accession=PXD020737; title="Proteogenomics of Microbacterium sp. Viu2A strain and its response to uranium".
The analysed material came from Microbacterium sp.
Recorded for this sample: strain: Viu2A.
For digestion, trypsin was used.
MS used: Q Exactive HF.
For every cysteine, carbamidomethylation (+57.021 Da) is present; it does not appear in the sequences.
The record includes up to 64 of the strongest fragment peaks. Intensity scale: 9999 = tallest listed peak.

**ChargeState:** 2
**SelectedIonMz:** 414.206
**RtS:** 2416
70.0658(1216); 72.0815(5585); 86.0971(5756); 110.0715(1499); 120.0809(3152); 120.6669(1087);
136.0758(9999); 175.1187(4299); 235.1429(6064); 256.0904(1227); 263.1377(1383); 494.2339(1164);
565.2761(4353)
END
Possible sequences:
1. VYAFGDR [98%]
Bond coverage: 3 of 6
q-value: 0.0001
Precursor neutral mass: 826.397 Da
Matched peaks:
72.0815: imm(V)
120.0809: imm(F)
136.0758: imm(Y)
175.1187: y1
235.1429: a2
263.1377: b2
494.2339: y4
565.2761: y5